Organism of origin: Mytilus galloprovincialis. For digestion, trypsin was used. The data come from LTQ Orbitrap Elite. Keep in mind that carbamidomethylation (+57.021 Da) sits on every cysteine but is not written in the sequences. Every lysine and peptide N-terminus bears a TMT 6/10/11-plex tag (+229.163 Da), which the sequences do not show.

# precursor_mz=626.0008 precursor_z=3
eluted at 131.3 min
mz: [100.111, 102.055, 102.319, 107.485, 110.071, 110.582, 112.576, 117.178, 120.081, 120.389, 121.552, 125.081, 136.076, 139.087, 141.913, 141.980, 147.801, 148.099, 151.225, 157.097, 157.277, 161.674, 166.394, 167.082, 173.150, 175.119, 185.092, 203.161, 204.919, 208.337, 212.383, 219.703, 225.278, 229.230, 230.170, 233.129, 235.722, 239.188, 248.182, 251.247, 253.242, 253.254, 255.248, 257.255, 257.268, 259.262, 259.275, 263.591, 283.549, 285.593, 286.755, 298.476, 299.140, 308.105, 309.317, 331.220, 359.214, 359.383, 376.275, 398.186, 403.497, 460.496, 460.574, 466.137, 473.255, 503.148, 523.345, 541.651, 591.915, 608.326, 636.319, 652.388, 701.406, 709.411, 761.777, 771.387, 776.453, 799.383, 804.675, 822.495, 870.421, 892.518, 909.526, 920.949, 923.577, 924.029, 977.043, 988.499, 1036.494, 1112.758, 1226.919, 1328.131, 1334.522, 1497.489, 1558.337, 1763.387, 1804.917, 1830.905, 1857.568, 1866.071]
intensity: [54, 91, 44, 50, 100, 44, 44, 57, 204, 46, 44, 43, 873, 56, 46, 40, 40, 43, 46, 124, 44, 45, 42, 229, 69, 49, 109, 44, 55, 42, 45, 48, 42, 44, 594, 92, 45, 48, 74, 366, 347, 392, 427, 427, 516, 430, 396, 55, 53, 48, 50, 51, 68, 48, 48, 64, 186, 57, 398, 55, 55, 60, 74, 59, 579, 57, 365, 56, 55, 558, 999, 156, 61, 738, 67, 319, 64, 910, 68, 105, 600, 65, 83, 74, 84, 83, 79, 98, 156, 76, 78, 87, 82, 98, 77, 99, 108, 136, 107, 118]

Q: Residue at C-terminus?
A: Lysine, written K.

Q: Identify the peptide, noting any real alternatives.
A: ENYYAPSLGEFK
Confidence: 99%

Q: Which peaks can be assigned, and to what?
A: 636.319 (b3), 799.383 (b4), 136.076 (imm(Y)), 709.411 (y4), 870.421 (b5), 230.170 (tag ion), 473.255 (b2), 608.326 (a3), 376.275 (y1), 523.345 (y2), 771.387 (a4), 167.082 (internal-PS-H2O), 120.081 (imm(F)), 359.214 (b1), 652.388 (y3), 1036.494 (b7-H2O), 157.097 (internal-PS-CO), 185.092 (internal-PS), 822.495 (y5), 102.055 (imm(E)), 909.526 (y6), 331.220 (a1)

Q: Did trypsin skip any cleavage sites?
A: Zero missed sites.